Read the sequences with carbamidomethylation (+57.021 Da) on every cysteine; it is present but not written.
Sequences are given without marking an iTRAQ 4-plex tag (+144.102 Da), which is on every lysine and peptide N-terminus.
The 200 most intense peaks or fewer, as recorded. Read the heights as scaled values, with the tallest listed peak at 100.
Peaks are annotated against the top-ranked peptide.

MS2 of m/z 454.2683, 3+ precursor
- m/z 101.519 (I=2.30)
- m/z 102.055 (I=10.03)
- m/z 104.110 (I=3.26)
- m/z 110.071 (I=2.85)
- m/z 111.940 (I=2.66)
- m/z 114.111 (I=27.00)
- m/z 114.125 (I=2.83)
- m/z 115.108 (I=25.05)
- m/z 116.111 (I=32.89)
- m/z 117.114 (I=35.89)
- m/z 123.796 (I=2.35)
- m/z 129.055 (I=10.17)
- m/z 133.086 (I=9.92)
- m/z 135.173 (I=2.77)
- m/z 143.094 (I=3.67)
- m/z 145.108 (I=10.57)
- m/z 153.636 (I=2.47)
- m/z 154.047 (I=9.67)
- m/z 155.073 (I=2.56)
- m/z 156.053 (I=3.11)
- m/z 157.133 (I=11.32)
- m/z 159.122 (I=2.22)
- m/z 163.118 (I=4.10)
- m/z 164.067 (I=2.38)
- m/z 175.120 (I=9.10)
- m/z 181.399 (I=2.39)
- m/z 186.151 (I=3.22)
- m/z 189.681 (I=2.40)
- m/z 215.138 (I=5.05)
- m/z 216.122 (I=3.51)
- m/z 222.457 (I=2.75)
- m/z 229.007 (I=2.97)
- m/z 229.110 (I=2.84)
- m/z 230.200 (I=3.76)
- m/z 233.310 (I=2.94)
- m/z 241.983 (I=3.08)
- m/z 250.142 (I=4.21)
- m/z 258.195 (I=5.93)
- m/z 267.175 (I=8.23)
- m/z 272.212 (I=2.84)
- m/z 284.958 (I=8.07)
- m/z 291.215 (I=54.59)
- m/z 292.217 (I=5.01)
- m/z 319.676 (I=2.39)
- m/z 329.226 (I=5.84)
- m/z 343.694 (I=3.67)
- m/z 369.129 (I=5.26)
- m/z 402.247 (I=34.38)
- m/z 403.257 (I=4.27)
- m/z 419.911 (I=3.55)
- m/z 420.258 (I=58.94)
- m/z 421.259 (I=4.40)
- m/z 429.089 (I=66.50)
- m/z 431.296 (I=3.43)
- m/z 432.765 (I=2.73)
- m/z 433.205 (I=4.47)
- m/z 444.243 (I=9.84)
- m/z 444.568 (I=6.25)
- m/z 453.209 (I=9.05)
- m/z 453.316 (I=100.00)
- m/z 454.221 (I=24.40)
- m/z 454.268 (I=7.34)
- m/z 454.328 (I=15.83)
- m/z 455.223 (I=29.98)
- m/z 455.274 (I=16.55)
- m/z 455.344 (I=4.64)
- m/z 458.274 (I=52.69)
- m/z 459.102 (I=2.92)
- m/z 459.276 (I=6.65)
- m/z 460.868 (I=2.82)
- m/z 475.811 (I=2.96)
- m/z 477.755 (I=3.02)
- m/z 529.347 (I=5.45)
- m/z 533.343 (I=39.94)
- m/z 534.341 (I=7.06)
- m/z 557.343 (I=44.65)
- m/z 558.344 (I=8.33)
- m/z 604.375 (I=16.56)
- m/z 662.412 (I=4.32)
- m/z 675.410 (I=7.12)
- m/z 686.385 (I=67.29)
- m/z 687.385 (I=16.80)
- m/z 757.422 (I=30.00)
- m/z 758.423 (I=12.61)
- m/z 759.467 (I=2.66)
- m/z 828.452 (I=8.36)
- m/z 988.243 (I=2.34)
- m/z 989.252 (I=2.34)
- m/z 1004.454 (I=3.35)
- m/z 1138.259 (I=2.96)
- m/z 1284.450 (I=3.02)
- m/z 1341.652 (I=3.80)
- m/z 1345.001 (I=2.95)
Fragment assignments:
- 686.385: b5
- 420.258: y2
- 291.215: y1
- 458.274: b3
- 557.343: b4
- 533.343: y3
- 117.114: tag reporter
- 402.247: y2-H2O
- 116.111: tag reporter
- 757.422: b6
- 114.111: tag reporter
- 115.108: tag reporter
- 687.385: b5+i
- 604.375: y4
- 758.423: b6+i
- 145.108: tag ion
- 102.055: E immonium
- 828.452: b7
- 558.344: b4+i
- 267.175: y3²⁺
- 454.268: precursor³⁺
- 675.410: y5
- 534.341: y3+i
- 459.276: b3+i
- 258.195: b1
- 329.226: b2
- 529.347: a4
- 292.217: y1+i
- 421.259: y2+i
- 403.257: y2-H2O+i
- 230.200: a1
Top hit: LAEVEAALEK - very high, 99%
Mods: only the fixed ones; Elemental formula: C55[13C]6H105N13[15N]2O19; Theoretical neutral mass: 1359.7853 Da; Explained intensity: 58%; Cleavages seen: 9 of 9; From protein: Plectin (PLEC, Q15149); Observed mass: 1359.783 Da; Order not fixed by the main ion series: none

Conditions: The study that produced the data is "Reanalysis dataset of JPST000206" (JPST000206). Sample from Homo sapiens. Sample details: strain: HCT116; material: cells; extract: IMAC phosphopeptide enrichment; itraq mix: metastatic clone (116, 117) and non-metastatic parent clone (114, 115). Proteins were subjected to digestion with trypsin. Mass spectrometer: LTQ Orbitrap Velos.